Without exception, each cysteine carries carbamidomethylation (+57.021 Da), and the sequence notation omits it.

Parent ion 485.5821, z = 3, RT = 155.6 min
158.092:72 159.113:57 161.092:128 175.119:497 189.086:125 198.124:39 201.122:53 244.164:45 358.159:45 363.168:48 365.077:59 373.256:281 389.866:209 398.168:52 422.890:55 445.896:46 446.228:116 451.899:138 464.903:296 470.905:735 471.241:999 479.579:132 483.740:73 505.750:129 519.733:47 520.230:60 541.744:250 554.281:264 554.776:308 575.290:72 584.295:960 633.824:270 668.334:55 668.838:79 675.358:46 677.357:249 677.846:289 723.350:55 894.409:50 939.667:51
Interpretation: TSVPGVFAIGDVVR plus a calcium ion in place of two protons (+37.947 Da), site not determined
How sure: 40%
Measured neutral mass: 1453.724 Da
Annotated peaks:
158.092 72 y1-NH3
159.113 57 n/a
161.092 128 a2
175.119 497 y1
189.086 125 b2
198.124 39 n/a
201.122 53 n/a
244.164 45 n/a
358.159 45 n/a
363.168 48 n/a
365.077 59 n/a
373.256 281 y3
389.866 209 y11+++
398.168 52 n/a
422.890 55 y12+++
445.896 46 n/a
446.228 116 n/a
451.899 138 y13+++
464.903 296 n/a
470.905 735 n/a
471.241 999 n/a
479.579 132 p-H2O+++
483.740 73 n/a
505.750 129 n/a
519.733 47 n/a
520.230 60 n/a
541.744 250 n/a
554.281 264 n/a
554.776 308 n/a
575.290 72 y11-H2O++
584.295 960 y11++
633.824 270 y12++
668.334 55 y13-H2O++
668.838 79 y13-NH3++
675.358 46 n/a
677.357 249 n/a
677.846 289 n/a
723.350 55 n/a
894.409 50 n/a
939.667 51 n/a

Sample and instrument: Species sampled: Pseudomonas aeruginosa PAO1. Sample details: material: cells; medium: M9 minimal medium; time: 16 h (mid-log phase). Protease for the digest: trypsin. Instrument for these spectra: Q Exactive.